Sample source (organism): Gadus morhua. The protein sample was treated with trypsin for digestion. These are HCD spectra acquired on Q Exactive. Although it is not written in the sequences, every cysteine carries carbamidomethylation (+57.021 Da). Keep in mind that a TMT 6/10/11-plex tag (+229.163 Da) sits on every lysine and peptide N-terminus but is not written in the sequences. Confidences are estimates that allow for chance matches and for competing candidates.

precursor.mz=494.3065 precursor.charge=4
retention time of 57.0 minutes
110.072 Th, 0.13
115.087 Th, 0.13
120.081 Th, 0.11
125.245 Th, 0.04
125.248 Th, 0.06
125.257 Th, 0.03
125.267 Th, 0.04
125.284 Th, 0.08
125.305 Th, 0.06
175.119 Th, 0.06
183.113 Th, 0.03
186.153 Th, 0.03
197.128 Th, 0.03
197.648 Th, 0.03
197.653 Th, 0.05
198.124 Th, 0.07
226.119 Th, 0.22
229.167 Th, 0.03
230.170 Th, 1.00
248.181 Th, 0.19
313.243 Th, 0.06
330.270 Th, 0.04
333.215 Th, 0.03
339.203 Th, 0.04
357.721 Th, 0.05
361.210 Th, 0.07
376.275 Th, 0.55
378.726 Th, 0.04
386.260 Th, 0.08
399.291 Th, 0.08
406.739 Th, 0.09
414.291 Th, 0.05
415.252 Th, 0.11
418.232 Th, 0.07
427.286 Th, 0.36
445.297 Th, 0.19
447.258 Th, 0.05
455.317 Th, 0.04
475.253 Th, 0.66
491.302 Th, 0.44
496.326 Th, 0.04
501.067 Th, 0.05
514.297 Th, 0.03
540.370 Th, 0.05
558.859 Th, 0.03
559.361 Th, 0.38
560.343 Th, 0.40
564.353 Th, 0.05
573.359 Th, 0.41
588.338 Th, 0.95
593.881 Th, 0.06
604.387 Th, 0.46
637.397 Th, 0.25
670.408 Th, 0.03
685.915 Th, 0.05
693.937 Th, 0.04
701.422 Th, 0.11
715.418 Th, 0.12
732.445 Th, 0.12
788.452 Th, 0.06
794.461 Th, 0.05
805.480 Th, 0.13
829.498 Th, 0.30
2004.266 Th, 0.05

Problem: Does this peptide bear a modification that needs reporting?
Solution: No modifications to list.

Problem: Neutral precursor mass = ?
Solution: Taking the proton mass 1.00728 off the m/z and then multiplying by 4 gives 1973.197 Da.

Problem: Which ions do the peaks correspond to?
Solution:
| m/z | ion |
|---|---|
| 376.275 | y1 +K |
| 491.302 | y2 +D |
| 604.387 | y3 +L |
| 732.445 | y4 +Q |
| 829.498 | y5 +P |
| 415.252 | y5++ |
| 593.881 | y6++ +K |
| 637.397 | y7++ +S |
| 693.937 | y8++ +I |
| 361.210 | b1 +M |
| 418.232 | b2 +G |
| 475.253 | b3 +G |
| 588.338 | b4 +L |
| 701.422 | b5 +I |
| 788.452 | b6 +S |
| 573.359 | b7++ +K |
| 685.915 | b9++ +PQ |
| 715.418 | y4-NH3 |
| 357.721 | y4-H2O++ |
| 406.739 | y5-NH3++ |
| 564.353 | b7-H2O++ |
| 333.215 | a1 |
| 447.258 | a3 |
| 560.343 | a4 |
| 198.124 | int(PQ-CO) |
| 226.119 | int(PQ) |
| 339.203 | int(PQL) |
| 427.286 | int(SK-H2O) |
| 445.297 | int(SK) |
| 455.317 | int(KP) |
| 670.408 | int(SKPQ) |
| 230.170 | intact tag |

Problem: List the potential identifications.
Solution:
1) MGGLISKPQLDK: 99%

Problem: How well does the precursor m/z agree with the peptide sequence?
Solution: That is an error of +0.9 ppm, since the calculated m/z is 494.3061.